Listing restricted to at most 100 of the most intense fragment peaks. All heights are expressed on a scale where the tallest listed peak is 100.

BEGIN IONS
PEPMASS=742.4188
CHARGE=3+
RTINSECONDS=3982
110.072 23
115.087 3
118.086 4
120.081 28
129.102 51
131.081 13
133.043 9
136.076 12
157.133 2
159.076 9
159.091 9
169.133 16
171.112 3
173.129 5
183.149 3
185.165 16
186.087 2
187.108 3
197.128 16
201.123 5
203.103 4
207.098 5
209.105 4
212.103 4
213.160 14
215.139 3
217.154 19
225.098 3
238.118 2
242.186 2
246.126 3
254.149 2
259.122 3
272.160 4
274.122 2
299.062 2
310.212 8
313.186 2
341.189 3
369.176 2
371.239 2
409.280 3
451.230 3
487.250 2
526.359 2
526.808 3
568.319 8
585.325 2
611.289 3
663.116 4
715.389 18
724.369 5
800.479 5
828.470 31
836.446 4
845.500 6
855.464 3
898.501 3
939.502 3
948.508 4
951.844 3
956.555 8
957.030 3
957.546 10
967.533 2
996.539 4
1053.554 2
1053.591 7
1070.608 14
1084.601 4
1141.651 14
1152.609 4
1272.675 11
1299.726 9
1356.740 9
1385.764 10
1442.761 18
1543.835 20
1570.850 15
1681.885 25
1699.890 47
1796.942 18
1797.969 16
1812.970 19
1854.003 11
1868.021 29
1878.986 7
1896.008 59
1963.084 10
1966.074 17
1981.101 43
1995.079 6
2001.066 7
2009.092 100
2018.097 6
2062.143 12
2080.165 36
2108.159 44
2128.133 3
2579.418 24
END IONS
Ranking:
1. (+42.01)-AARVGAFLKNAWDKEPVLVV, 0.99
Mods: acetylation on the N-terminus; Chemical formula: C104H165N27O27; Calculated mass: 2224.2368 Da; Precursor mass error: -1.0 ppm; Share of listed intensity explained: 61%; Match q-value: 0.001; Protein: NADH dehydrogenase [ubiquinone] 1 alpha subcomplex subunit 3 (NDUFA3, O95167); Protein's organism: Homo sapiens; Neutral mass: 2224.235 Da; Order not fixed by the main ion series: A1-R3, V4-A6, K9-N10, W12-D13
Ions assigned: y1 118.086 | immonium F 120.081 | immonium W 159.091 | int(PV-CO) 169.133 | int(VL-CO) 185.165 | int(NA) 186.087 | int(PV) 197.128 | int(VL) 213.160 | y2 217.154 | int(LK) 242.186 | int(PVL) 310.212 | b3 341.189 | int(PVLV) 409.280 | y5 526.359 | b10-H2O++ 526.808 | b6 568.319 | b7 715.389 | a8 800.479 | b8 828.470 | b17-H2O++ 939.502 | b17++ 948.508 | b18-NH3++ 996.539 | b10-NH3 1053.591 | b10 1070.608 | y9 1084.601 | b11 1141.651 | b13 1442.761 | b14 1570.850 | b15-H2O 1681.885 | b15 1699.890 | b16 1796.942 | y17-NH3 1868.021 | b17-NH3 1878.986 | b17 1896.008 | a18 1981.101 | b18 2009.092 | a19 2080.165 | b19 2108.159

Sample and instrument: The biological material was derived from Homo sapiens. Sample details: material: jejunum biopsy tissue; extract: peptides, guanidine HCl homogenate, acetonitrile precipitation, HLB solid phase extraction, reduced and alkylated. The peptides were not produced by a protease digestion step. The spectra were recorded on Q Exactive.